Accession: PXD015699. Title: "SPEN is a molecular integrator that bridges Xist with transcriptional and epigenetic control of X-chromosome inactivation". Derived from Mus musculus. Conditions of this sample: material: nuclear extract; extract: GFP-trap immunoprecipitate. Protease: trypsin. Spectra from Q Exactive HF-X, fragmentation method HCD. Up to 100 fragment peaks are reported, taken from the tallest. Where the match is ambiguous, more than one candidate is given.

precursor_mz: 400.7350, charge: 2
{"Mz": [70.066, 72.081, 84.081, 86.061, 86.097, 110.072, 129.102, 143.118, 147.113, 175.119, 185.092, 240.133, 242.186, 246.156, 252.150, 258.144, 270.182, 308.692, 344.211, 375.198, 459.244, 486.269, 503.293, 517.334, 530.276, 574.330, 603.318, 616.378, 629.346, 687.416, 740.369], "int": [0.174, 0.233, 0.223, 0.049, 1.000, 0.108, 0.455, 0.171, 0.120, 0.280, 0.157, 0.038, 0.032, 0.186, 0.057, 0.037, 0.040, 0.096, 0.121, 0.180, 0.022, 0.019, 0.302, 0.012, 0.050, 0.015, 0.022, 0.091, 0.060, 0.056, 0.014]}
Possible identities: {"(ac)-AALKEAR": "almost certain, 99%"}
Modifications: acetylation on the N-terminus
Calculated mass: 799.4552 Da
Mass error: +0.3 ppm
Intensity explained: 67%
Cleavages seen: 6 of 6
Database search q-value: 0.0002
Observed mass: 799.455 Da
Stretches of unproven order: none
Ions assigned: 175.119 is y1 +R | 246.156 is y2 +A | 375.198 is y3 +E | 503.293 is y4 +K | 252.150 is y4++ | 616.378 is y5 +L | 308.692 is y5++ | 687.416 is y6 +A | 344.211 is y6++ | 185.092 is b2 +(ac)-AA | 486.269 is y4-NH3 | 86.061 is a1 | 270.182 is a3 | 240.133 is internal KE-H2O | 242.186 is internal LK | 258.144 is internal KE | 84.081 is immonium K-NH3 | 86.097 is immonium L/I